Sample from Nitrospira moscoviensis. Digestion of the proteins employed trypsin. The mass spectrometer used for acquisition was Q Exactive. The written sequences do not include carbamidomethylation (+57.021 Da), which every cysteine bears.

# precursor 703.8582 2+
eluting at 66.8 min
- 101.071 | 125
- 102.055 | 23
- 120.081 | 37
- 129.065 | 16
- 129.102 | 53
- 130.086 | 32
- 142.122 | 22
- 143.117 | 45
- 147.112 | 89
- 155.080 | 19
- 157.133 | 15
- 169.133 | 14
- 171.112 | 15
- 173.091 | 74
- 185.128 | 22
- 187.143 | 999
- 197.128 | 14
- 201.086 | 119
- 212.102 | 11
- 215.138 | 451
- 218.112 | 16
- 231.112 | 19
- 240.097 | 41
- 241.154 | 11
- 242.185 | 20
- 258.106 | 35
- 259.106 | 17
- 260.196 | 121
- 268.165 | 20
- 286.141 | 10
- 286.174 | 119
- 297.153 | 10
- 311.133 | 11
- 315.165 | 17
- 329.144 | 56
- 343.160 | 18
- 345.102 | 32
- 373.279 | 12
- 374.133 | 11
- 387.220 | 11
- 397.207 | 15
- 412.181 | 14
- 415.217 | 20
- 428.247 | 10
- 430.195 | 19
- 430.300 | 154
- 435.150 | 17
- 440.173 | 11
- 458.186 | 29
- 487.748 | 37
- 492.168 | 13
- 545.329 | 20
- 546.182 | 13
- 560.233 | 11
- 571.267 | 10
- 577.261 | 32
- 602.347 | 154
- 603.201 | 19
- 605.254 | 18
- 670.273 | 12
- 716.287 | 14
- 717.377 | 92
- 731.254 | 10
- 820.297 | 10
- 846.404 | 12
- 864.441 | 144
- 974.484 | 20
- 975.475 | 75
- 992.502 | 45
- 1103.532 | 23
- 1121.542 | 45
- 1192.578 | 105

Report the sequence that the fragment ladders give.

With m/z 703.8582 and charge 2+, the precursor has a neutral mass of 1405.702 Da.

Stepping through the y ions from the C-terminus, beginning from water plus a proton (19.018):
y1 147.112: +128.094 = K
y2 260.196: +113.084 = L/I
y3 373.279: +113.083 = L/I
y4 430.300: +57.021 = G
y5 545.329: +115.029 = D
y6 602.347: +57.018 = G
y7 717.377: +115.030 = D
y8 864.441: +147.064 = F
y9 992.502: +128.061 = Q
y10 1121.542: +129.040 = E
y11 1192.578: +71.036 = A
Delta (MH+ - last y): 214.13 = tentatively L/I + T, order unknown

The b series is read from the N-terminus and starts from a proton (1.007):
b2 215.138: +214.131 = tentatively L/I + T, order unknown
b3 286.174: +71.036 = A
b4 415.217: +129.043 = E

Together the steps give [gap 214.131]AEQFDGDGLLK, with each open stretch written as its mass. L stands for leucine or isoleucine, which have the same mass.

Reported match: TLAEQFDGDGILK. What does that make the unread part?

The gap of 214.131 is TL, calculated 214.132.
Its calculated mass is 1405.709 Da, and the precursor gives 1405.702.

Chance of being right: 99%
Peak labels:
ion	m/z
imm Q	101.07
imm E	102.06
imm F	120.08
y1-H2O	129.10
y1-NH3	130.09
internal GI-CO	143.12
y1	147.11
internal LA-CO	157.13
internal GI	171.11
internal AE-CO	173.09
internal LA	185.13
a2	187.14
b2-H2O	197.13
internal AE	201.09
b2	215.14
internal EQ-H2O	240.10
y2-H2O	242.19
internal EQ	258.11
y2	260.20
b3-H2O	268.17
internal DGI	286.14
b3	286.17
internal AEQ-H2O	311.13
internal AEQ	329.14
internal GDGI	343.16
internal DGDG	345.10
y3	373.28
a4	387.22
b4-H2O	397.21
b4	415.22
y4	430.30
internal FDGD	435.15
y9-H2O^2+	487.75
y5	545.33
y6	602.35
y7	717.38
y8	864.44
y9-H2O	974.48
y9-NH3	975.48
y9	992.50
y10-H2O	1103.53
y10	1121.54
y11	1192.58